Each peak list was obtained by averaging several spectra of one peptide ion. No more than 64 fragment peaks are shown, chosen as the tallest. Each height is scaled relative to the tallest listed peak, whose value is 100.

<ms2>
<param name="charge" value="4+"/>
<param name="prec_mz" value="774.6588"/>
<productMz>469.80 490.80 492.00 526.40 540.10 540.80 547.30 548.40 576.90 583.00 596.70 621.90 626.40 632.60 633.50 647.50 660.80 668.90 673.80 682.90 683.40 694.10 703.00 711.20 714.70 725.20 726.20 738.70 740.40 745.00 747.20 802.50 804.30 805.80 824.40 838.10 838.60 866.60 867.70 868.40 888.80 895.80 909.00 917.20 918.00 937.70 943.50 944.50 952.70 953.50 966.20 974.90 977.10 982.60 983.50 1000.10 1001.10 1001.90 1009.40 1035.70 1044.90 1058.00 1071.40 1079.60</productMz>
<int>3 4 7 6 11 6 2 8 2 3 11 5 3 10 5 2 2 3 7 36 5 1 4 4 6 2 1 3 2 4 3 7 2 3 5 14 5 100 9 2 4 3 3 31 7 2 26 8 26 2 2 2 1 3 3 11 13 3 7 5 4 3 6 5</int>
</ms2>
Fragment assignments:
982.60	y9
548.40	y10(2+) +I
802.50	y14(2+)
838.10	y15(2+) +A
866.60	y16(2+) +G
917.20	y17(2+) +T
952.70	y18(2+) +A
725.20	b6
824.40	b7 +V
1079.60	b10 +LAA
596.70	b11(2+) +L
632.60	b12(2+) +A
682.90	b13(2+) +T
1001.10	b19(2+)
943.50	y18-18(2+)
1000.10	y19-18(2+)
726.20	b6 isotope
Ranked matches:
* HC(cam)GWLAVLAALATGADFVFIPERPAEVGK 0.99
Theoretical neutral mass: 3094.6062 Da
Matched intensity: 62%
Backbone bonds with an ion: 10 of 28
From protein: ATP-dependent 6-phosphofructokinase (pfk1, O42938)
Residues: 390-418
Residues whose order the peaks leave open: H1-A6, L8-A10, D16-F19, P21-K29

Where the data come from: Sample species: Schizosaccharomyces pombe. The method of fragmentation was CID. Expect fragment mass errors of up to 0.5 m/z.